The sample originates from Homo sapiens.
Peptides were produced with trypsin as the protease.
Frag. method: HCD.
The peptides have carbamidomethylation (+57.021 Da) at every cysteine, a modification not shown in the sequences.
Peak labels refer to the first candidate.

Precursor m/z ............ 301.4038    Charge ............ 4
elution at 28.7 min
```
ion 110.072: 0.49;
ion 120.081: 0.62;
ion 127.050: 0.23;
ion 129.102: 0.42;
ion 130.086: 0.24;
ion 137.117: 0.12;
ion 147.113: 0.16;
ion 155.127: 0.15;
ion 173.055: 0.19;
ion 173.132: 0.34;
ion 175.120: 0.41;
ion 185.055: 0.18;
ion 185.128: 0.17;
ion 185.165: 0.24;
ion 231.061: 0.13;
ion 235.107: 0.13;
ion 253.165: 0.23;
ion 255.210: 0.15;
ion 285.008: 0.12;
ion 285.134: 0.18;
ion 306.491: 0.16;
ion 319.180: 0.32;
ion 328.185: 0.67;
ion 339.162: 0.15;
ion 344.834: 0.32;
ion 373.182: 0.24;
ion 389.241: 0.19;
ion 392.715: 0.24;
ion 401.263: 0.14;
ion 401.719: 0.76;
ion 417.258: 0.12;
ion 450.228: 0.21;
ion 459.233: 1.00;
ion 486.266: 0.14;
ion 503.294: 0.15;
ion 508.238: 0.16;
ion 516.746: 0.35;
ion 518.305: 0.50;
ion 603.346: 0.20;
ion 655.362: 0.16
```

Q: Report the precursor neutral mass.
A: With 1.00728 as the proton mass, (m/z − 1.00728) × 4 = 1201.586 Da.

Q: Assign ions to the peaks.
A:
mz,ion
110.072,imm(H)
120.081,imm(F)
173.055,internal GN(+0.98)
175.120,y1
231.061,internal N(+0.98)D
285.134,internal FH
306.491,y7³⁺
319.180,y5-H2O²⁺
328.185,y5²⁺
344.834,y8³⁺
392.715,y6-H2O²⁺
401.719,y6²⁺
417.258,y3
450.228,y7-H2O²⁺
459.233,y7²⁺
508.238,y8-NH3²⁺
516.746,y8²⁺
518.305,y4
655.362,y5

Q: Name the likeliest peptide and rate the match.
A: LGN(+0.98)DFHTNKR (secure, 99%)

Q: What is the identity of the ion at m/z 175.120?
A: What appears at m/z 175.120 is y1, namely the last residue (R), charge 1+.

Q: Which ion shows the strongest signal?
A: It is y7²⁺ at m/z 459.233: the last 7 residues (DFHTNKR), charge 2+.

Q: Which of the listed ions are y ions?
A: y1, y3, y4, y5, y6, y7 and y8.